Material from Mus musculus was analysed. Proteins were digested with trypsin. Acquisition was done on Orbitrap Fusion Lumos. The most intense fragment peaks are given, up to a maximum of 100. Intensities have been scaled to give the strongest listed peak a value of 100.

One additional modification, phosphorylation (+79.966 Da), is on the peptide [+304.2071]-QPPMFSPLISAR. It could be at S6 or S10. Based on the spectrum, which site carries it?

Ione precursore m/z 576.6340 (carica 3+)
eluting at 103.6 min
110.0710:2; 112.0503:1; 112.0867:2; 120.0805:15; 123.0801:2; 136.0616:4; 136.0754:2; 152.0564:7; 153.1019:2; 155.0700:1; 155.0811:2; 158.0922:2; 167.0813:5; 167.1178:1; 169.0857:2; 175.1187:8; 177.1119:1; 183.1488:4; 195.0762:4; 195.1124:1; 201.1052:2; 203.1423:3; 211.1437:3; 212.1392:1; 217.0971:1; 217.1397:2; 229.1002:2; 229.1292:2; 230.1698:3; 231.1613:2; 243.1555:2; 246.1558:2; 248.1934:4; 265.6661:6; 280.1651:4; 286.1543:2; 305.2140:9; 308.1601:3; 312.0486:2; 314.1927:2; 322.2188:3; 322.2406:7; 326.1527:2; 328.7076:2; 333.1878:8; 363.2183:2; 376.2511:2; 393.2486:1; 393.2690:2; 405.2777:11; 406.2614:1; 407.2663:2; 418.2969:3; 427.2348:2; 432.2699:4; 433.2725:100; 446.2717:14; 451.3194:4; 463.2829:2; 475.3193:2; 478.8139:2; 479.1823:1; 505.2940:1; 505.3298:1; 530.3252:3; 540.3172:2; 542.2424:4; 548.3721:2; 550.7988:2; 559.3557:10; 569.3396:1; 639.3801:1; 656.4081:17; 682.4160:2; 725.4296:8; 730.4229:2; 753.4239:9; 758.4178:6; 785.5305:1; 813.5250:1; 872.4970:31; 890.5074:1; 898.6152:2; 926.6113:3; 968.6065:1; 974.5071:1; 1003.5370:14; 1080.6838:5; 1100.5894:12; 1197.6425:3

A fit to y4+ at 446.2717, y5+ at 559.3557 and y6+ at 656.4081 is obtained with S6 and not with S10. Position of the modification: S6. Written out: [+304.2071]-QPPMFS[+79.9663]PLISAR.

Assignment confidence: secure, 99%
Fragment ions: [(175.1187, "y1+ +R"), (246.1558, "y2+ +A"), (333.1878, "y3+ +S"), (446.2717, "y4+ +I"), (559.3557, "y5+ +L"), (656.4081, "y6+ +P"), (328.7076, "y6++"), (433.2725, "b1+ +[+304.2071]-Q"), (530.3252, "b2+ +P"), (758.4178, "b4+ +PM"), (158.0922, "y1-NH3+"), (229.1292, "y2-NH3+"), (639.3801, "y6-NH3+"), (725.4296, "y7-H3PO4+"), (363.2183, "y7-H3PO4++"), (872.4970, "y8-H3PO4+"), (1003.5370, "y9-H3PO4+"), (1100.5894, "y10-H3PO4+"), (550.7988, "y10-H3PO4++"), (1197.6425, "y11-H3PO4+"), (974.5071, "b6-H3PO4+"), (405.2777, "a1+"), (730.4229, "a4+"), (167.1178, "int PP-CO"), (183.1488, "int PL-CO"), (195.1124, "int PP"), (201.1052, "int PM-CO"), (211.1437, "int PL"), (229.1002, "int PM"), (326.1527, "int PPM"), (112.0867, "Imm-R-NH3"), (120.0805, "Imm-F"), (305.2140, "tag ion")]